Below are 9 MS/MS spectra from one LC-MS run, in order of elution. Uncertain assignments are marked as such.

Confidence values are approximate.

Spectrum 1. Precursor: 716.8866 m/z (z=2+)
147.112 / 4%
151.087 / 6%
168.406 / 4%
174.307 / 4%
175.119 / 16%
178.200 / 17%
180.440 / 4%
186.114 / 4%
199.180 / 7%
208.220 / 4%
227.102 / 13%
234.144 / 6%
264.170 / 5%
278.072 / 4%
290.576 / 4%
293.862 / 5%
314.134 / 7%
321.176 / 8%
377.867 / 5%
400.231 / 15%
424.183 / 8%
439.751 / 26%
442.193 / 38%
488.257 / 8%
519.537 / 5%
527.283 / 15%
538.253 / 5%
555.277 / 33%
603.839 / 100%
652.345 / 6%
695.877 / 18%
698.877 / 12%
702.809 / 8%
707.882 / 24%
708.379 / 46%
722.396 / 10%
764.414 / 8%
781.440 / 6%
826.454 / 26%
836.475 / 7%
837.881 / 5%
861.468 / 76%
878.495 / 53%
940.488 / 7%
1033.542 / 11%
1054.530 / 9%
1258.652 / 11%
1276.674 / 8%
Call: PESQIPPQRPQR
How sure: 99%
Formula: C61H101N21O19
Mass error: +0.3 ppm
Cleavages seen: 7 of 11
Fragment assignments:
ion	m/z
y1	175.119
b2	227.102
b3	314.134
y3	400.231
b4-H2O	424.183
y7 2+	439.751
b4	442.193
a5	527.283
b5-NH3	538.253
b5	555.277
y10 2+	603.839
prec-H2O 2+	707.882
prec-NH3 2+	708.379
y6-NH3	764.414
y6	781.440
y7-NH3	861.468
y7	878.495
b9	1033.542
b11	1258.652

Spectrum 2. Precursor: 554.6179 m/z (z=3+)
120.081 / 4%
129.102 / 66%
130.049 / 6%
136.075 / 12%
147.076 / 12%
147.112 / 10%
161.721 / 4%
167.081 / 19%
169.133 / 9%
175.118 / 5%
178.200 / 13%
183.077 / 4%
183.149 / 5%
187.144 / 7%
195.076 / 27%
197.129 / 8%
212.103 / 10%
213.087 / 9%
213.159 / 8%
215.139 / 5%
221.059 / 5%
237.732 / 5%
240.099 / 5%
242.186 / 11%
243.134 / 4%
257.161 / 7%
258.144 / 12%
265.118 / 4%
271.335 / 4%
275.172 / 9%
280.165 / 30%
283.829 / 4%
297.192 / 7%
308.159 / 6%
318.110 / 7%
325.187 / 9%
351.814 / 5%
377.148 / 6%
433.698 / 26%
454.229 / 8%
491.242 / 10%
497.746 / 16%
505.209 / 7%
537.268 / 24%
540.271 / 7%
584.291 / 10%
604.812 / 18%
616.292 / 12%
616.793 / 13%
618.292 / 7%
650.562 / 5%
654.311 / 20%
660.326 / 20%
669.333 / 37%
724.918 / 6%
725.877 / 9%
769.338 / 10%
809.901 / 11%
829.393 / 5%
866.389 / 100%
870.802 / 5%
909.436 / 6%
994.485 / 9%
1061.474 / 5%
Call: [Delta:H(2)C(2)]-QGLETLKPDYSEQK
How sure: 80%
Could also be: another sequence or form (prob. 20%)
Fragment assignments:
ion	m/z
y1-H2O	129.102
immonium Y	136.075
y1	147.112
int TL-CO	187.144
b2-NH3	195.076
int TL-H2O	197.129
b2	212.103
int PD	213.087
int TL	215.139
int LK	242.186
int LE	243.134
y2-H2O	257.161
y2-NH3	258.144
y2	275.172
a3	297.192
b3-NH3	308.159
b3	325.187
y7 2+	433.698
b4	454.229
y4	491.242
y8 2+	497.746
b5-H2O	537.268
y10 2+	604.812
y5	654.311
y11-H2O 2+	660.326
y11 2+	669.333
y12 2+	725.877
y6	769.338
y7	866.389
y8	994.485

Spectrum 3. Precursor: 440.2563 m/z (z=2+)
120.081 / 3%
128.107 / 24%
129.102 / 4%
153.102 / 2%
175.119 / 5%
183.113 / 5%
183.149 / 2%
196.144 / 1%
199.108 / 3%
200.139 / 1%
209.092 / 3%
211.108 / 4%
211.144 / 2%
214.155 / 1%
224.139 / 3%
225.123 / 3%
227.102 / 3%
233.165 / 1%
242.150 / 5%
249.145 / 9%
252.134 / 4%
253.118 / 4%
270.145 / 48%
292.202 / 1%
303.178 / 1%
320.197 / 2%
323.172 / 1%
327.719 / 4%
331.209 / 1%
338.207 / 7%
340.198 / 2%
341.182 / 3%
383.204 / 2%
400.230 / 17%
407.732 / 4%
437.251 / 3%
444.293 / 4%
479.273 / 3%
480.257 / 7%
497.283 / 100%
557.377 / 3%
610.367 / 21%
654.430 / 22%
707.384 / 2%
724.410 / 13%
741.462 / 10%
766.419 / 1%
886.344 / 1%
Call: [Acetyl]-INIPPQR
How sure: 85%
Could also be: another sequence or form (prob. 15%)
Formula: C39H66N12O11
Mass error: +0.7 ppm
Cleavages seen: 6 of 6
Fragment assignments:
ion	m/z
a1	128.107
y1	175.119
int IP-CO	183.149
int IP	211.144
a2	242.150
y4 2+	249.145
b2-H2O	252.134
b2-NH3	253.118
b2	270.145
y2	303.178
int PPQ	323.172
y3-NH3	383.204
y3	400.230
y4-H2O	479.273
y4-NH3	480.257
y4	497.283
y5	610.367
y6-NH3	707.384
y6	724.410

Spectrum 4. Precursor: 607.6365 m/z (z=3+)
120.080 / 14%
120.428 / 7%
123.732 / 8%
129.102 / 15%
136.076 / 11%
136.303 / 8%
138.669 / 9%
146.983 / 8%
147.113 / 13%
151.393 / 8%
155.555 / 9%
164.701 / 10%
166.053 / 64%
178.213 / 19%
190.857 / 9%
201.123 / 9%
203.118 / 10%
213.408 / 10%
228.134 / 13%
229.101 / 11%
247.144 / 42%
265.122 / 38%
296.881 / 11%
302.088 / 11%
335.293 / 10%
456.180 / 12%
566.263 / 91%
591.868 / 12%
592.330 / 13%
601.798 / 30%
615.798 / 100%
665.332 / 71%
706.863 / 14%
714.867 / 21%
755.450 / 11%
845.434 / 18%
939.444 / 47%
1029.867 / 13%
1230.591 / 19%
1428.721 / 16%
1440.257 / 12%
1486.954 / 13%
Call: HVDAHATLNDGVVVQVM[Oxidation]
How sure: 90%
Formula: C77H125N23O26S
Mass error: -0.6 ppm
Cleavages seen: 7 of 16
Fragment assignments:
ion	m/z
y1	166.053
y2-CH4SO	201.123
int LN	228.134
y2	265.122
b11 2+	566.263
b12 2+	615.798
b13 2+	665.332
b14 2+	714.867
b8	845.434
b12	1230.591
b14	1428.721

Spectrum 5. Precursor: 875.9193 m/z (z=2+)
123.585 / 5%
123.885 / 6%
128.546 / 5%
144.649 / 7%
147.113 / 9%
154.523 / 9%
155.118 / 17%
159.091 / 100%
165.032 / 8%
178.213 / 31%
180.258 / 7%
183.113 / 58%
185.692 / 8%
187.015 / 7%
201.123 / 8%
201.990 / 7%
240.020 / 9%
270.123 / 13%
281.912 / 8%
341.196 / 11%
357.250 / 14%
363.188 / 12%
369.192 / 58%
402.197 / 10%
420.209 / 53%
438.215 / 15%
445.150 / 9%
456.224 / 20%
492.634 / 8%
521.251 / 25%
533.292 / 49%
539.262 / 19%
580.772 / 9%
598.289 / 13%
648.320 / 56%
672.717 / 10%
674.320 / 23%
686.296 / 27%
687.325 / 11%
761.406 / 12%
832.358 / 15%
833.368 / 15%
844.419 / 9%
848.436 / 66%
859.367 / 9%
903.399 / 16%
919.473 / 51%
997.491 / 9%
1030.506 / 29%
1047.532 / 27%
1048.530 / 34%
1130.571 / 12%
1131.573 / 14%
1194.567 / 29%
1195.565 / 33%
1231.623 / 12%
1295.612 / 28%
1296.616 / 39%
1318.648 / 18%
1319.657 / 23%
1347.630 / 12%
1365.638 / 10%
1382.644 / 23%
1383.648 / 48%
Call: [Delta:H(2)C(2)]-VGWSTM[Oxidation]QASLDLGTDK
How sure: 85%
Could also be: another sequence or form (prob. 15%)
Mass error: -0.2 ppm
Cleavages seen: 13 of 15
Fragment assignments:
ion	m/z
y1	147.113
a2	155.118
immonium W	159.091
b2	183.113
int SL	201.123
a3	341.196
y3	363.188
b3	369.192
y4-H2O	402.197
y4	420.209
b4-H2O	438.215
b4	456.224
y5	533.292
b5-H2O	539.262
y6	648.320
b6-H2O	686.296
y7	761.406
b7	832.358
b7 isotope	833.368
y8	848.436
b8	903.399
y9	919.473
y10-NH3	1030.506
y10	1047.532
y10 isotope	1048.530
y11-CH4SO	1130.571
y11-CH4SO isotope	1131.573
y11	1194.567
y11 isotope	1195.565
y12-CH4SO	1231.623
y12	1295.612
y12 isotope	1296.616
y13-CH4SO	1318.648
y13-CH4SO isotope	1319.657
y13	1382.644

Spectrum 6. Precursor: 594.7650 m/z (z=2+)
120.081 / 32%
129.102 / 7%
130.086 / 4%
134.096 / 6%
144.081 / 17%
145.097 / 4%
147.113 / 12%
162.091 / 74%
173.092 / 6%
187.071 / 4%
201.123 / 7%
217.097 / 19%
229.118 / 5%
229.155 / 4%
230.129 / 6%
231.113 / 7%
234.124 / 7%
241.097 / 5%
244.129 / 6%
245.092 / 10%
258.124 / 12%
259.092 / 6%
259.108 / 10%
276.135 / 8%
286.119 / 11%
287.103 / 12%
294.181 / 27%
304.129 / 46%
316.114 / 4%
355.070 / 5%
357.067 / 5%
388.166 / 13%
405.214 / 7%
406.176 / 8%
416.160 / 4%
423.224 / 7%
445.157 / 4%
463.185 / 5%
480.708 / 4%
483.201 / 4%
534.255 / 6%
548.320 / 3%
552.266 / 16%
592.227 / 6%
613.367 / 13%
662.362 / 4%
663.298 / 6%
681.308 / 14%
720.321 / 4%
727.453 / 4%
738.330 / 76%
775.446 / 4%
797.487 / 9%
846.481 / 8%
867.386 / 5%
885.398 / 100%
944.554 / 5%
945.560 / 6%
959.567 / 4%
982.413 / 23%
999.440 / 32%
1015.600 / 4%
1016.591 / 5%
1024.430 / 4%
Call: [Acetyl]-FNFGEEEFK
How sure: 80%
Could also be: another sequence or form (prob. 20%)
Fragment assignments:
ion	m/z
immonium F	120.081
y1-H2O	129.102
y1-NH3	130.086
y1	147.113
a1	162.091
int GE	187.071
int EE	259.092
a2	276.135
b2-H2O	286.119
b2-NH3	287.103
y2	294.181
b2	304.129
int GEE	316.114
y3-H2O	405.214
y3	423.224
int GEEE	445.157
int FGEE	463.185
y4-H2O	534.255
y4	552.266
y5-H2O	663.298
y5	681.308
y6-H2O	720.321
y6	738.330
y7-H2O	867.386
y7	885.398
y8-NH3	982.413
y8	999.440

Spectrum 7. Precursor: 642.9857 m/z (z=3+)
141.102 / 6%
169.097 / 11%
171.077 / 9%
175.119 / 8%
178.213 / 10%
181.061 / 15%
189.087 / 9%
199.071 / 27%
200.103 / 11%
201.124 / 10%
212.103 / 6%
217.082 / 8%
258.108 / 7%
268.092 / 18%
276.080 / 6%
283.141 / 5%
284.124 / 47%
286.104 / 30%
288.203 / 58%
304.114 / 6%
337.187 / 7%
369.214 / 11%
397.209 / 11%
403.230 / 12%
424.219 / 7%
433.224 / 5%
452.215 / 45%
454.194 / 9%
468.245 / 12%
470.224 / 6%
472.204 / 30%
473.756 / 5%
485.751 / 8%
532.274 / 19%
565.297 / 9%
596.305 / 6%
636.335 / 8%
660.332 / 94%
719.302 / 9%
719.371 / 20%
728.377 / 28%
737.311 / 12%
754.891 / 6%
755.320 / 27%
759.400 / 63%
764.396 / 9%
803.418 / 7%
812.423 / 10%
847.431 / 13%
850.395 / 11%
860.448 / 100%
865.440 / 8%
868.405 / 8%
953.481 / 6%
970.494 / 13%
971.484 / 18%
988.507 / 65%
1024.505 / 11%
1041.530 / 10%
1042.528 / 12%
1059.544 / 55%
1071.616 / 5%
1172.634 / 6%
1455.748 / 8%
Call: [Acetyl]-SSSPAPADIAQTVQEDLR
How sure: 70%
Could also be: another sequence or form (prob. 30%)
Fragment assignments:
ion	m/z
int PA-CO	141.102
int PA	169.097
y1	175.119
a2	189.087
b2-H2O	199.071
int AQ	200.103
int TV	201.124
b2	217.082
int QE	258.108
int PAD	284.124
b3-H2O	286.104
y2	288.203
b3	304.114
int PAPA	337.187
int PADI	397.209
y3	403.230
int PAPAD	452.215
b5-H2O	454.194
int PADIA	468.245
b5	472.204
y8-H2O 2+	485.751
y4	532.274
int PAPADI	565.297
int PADIAQ	596.305
y5	660.332
y13-H2O 2+	719.371
y13 2+	728.377
b8-H2O	737.311
y14-H2O 2+	754.891
b8	755.320
y6	759.400
y15-H2O 2+	803.418
y15 2+	812.423
y16-NH3 2+	847.431
b9-H2O	850.395
y7	860.448
b9	868.405
y8-H2O	970.494
y8-NH3	971.484
y8	988.507
y9-H2O	1041.530
y9-H2O isotope	1042.528
y9	1059.544
y10	1172.634
y13	1455.748

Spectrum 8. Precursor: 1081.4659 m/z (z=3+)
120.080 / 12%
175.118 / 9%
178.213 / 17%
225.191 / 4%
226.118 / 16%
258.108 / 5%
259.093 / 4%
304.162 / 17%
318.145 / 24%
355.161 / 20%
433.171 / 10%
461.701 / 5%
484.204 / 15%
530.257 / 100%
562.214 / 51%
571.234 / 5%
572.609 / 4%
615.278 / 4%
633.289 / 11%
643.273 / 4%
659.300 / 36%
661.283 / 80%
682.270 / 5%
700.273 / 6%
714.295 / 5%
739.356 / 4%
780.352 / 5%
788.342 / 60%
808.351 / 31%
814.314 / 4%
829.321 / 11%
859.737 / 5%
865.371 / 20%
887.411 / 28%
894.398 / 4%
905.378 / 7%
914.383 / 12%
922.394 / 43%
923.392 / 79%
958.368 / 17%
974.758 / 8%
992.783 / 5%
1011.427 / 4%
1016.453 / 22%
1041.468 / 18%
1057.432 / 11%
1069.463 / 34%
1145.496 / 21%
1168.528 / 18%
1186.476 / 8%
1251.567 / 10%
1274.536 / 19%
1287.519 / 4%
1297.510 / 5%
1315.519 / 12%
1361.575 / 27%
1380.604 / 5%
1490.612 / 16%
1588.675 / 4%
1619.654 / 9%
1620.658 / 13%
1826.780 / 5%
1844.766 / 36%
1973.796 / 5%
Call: [Delta:H(2)C(2)]-YQDEVFGGFVTEPQEESEEEVEEPEER
How sure: 90%
Mass error: +0.7 ppm
Cleavages seen: 23 of 26
Fragment assignments:
ion	m/z
immonium F	120.080
y1	175.118
int PQ	226.118
int QE	258.108
int EE	259.093
y2	304.162
b2	318.145
int EPQ	355.161
b3	433.171
int EPQE	484.204
y4	530.257
b4	562.214
int PQEES	571.234
a5	633.289
b5-H2O	643.273
y5	659.300
b5	661.283
a6	780.352
y6	788.342
b6	808.351
b7	865.371
y7	887.411
a8	894.398
b8	922.394
y8	1016.453
a9	1041.468
b9	1069.463
y9	1145.496
b10	1168.528
b11-H2O	1251.567
y10	1274.536
y11	1361.575
b12-H2O	1380.604
y12	1490.612
y13	1619.654
y13 isotope	1620.658
y15	1844.766
y16	1973.796

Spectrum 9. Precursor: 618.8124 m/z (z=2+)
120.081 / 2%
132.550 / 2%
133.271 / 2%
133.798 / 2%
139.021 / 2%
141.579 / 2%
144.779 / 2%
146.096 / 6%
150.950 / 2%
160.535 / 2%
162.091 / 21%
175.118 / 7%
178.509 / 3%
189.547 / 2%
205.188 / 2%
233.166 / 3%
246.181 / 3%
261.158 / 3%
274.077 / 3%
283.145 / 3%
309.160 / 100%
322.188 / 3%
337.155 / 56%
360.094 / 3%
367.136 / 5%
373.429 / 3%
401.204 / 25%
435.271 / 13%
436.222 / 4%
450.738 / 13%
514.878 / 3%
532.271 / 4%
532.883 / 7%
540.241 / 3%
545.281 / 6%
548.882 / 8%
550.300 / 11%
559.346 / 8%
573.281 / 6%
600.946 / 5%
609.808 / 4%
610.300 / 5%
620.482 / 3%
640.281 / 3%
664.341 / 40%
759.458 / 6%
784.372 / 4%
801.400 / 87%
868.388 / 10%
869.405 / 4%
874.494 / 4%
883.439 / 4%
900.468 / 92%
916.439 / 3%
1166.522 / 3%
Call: [Delta:H(2)C(2)]-FYVHNDIFR
How sure: 80%
Could also be: another sequence or form (prob. 20%)
Fragment assignments:
ion	m/z
immonium F	120.081
a1	146.096
y1	175.118
int IF-CO	233.166
int IF	261.158
a2	309.160
y2	322.188
b2	337.155
int HND	367.136
y6 2+	401.204
y3	435.271
b3	436.222
y7 2+	450.738
y8 2+	532.271
y4	550.300
b4	573.281
prec-H2O 2+	609.808
prec-NH3 2+	610.300
y5	664.341
y6-NH3	784.372
y6	801.400
y7-NH3	883.439
y7	900.468

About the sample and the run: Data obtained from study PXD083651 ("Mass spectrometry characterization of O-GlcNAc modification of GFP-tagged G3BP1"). The study covers Homo sapiens and Rattus norvegicus. The study asks whether O-GlcNAcylation regulates stress granule formation in cardiomyocytes through the stress granule scaffold G3BP1. EGFP-tagged human G3BP1 was expressed in rat H9c2 cardiac cells, affinity purified, and the gel band was analysed by LC-MS/MS to map O-GlcNAc sites. Recorded for this sample: strain: H9c2; material: cardiomyoblast cells, GFP-Trap eluate gel band; genotype: overexpression of human EGFP-G3BP1 (adenovirus); dose: MOI 50; time: 24 h after transduction; medium: DMEM with 10% fetal bovine serum; extract: GFP-Trap pull-down, in-gel trypsin digest; fraction: gel bands a-b (~79 kDa doublet). The proteins underwent trypsin digestion. Tandem mass spectra were obtained on Orbitrap Fusion Lumos by means of HCD fragmentation.